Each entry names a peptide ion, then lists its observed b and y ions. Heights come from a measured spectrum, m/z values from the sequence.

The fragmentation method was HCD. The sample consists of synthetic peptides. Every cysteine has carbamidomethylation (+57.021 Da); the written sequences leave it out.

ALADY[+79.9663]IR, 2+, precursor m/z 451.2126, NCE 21
185.1284 350 <b(2)>
256.1656 50 <b(3)>
288.2030 20 <y(2)>
359.1520 110 <y(5)²⁺>
371.1925 10 <b(4)>
415.6940 110 <y(6)²⁺>
531.2327 40 <y(3)>
646.2596 190 <y(4)>
717.2968 999 <y(5)>
830.3808 10 <y(6)>

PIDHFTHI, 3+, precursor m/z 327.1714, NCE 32
132.1019 430 <y(1)>
211.1441 160 <b(2)>
232.1186 100 <b(4)²⁺>
269.1608 999 <y(2)>
326.1711 280 <b(3)>
327.6715 370 <y(5)²⁺>
370.2085 330 <y(3)>
385.1850 250 <y(6)²⁺>
463.2299 250 <b(4)>
517.2769 290 <y(4)>
610.2984 150 <b(5)>
654.3358 110 <y(5)>
769.3628 120 <y(6)>

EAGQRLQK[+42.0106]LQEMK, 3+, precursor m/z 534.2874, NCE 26
147.1128 100 <y(1)>
201.0870 50 <b(2)>
258.1085 40 <b(3)>
278.1533 130 <y(2)>
324.6729 70 <y(5)²⁺>
407.1959 110 <y(3)>
409.7257 60 <y(6)²⁺>
473.7549 30 <y(7)²⁺>
477.2618 10 <b(8)²⁺>
530.2970 40 <y(8)²⁺>
533.8038 140 <b(9)²⁺>
535.2545 330 <y(4)>
608.3475 509 <y(9)²⁺>
648.3385 539 <y(5)>
655.3522 10 <b(6)>
672.3768 110 <y(10)²⁺>
700.8876 999 <y(11)²⁺>
736.4061 210 <y(12)²⁺>
818.4440 460 <y(6)>
946.5026 110 <y(7)>
1059.5867 30 <y(8)>

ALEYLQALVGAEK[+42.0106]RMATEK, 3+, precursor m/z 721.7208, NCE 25
147.1128 30 <y(1)>
185.1284 420 <b(2)>
314.1711 230 <b(3)>
477.2344 120 <b(4)>
553.2872 10 <y(9)²⁺>
581.7979 160 <y(10)²⁺>
590.3184 80 <b(5)>
631.3321 160 <y(11)²⁺>
687.8741 210 <y(12)²⁺>
718.3770 40 <b(6)>
723.3927 410 <y(13)²⁺>
787.4219 729 <y(14)²⁺>
789.4141 10 <b(7)>
843.9640 619 <y(15)²⁺>
905.4873 10 <y(7)>
925.4957 899 <y(16)²⁺>
990.0170 999 <y(17)²⁺>
1034.5299 10 <y(8)>
1162.5885 60 <y(10)>
1261.6569 30 <y(11)>